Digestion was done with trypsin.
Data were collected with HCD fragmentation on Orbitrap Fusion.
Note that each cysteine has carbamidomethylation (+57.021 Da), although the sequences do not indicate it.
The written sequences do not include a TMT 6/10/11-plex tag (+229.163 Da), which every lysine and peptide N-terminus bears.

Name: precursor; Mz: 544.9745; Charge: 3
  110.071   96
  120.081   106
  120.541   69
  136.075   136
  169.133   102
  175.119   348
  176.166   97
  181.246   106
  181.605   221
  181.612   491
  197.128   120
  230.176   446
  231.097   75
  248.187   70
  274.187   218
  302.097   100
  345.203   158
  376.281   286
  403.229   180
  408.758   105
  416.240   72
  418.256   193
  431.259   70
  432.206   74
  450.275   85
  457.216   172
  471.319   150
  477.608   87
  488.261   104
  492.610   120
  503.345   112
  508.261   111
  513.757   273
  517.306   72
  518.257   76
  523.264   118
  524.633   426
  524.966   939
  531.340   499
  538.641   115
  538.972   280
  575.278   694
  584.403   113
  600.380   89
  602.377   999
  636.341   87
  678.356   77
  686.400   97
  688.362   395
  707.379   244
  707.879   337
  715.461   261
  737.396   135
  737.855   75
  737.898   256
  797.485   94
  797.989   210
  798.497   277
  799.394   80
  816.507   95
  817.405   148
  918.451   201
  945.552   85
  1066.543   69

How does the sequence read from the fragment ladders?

Precursor neutral mass is 1631.902 Da (m/z 544.9745, charge state 3+).

Series: y; read from: C-terminus; start: water plus a proton (19.018):
y1 175.119: +156.101 = R
y2 274.187: +99.068 = V
y3 403.229: +129.042 = E
y4 518.257: +115.028 = D
y5 575.278: +57.021 = G
y6 688.362: +113.084 = L/I
y7 817.405: +129.043 = E
y8 918.451: +101.046 = T
Subtract the last y ion from the whole peptide (MH+): 714.46 = a stretch that the mass alone does not identify

The b ladder begins at 1.007 (a proton) and is read from the N-terminus:
b2 418.256: +417.249 = maybe S + T, after taking off the terminal +229.16; order not shown
b3 531.340: +113.084 = L/I
b4 602.377: +71.037 = A
b5 715.461: +113.084 = L/I
b6 816.507: +101.046 = T
b7 945.552: +129.045 = E

That gives [gap 417.249]LALTELGDEVR; these steps do not settle the rest. L is written for L/I.

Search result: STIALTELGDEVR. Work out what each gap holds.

The gap of 417.249 is (tmt)-ST, calculated 417.243.
Its calculated mass is 1631.893 Da, and the precursor gives 1631.902.

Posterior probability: 0.99
Ions assigned: 602.377 [b4] | 575.278 [y5] | 531.340 [b3] | 688.362 [y6] | 175.119 [y1] | 538.972 [prec-H2O(3+)] | 798.497 [b6-H2O] | 715.461 [b5] | 274.187 [y2] | 918.451 [y8] | 418.256 [b2] | 403.229 [y3] | 817.405 [y7] | 503.345 [a3] | 302.097 [int. GDE] | 816.507 [b6] | 945.552 [b7] | 799.394 [y7-H2O] | 518.257 [y4] | 231.097 [int. TE]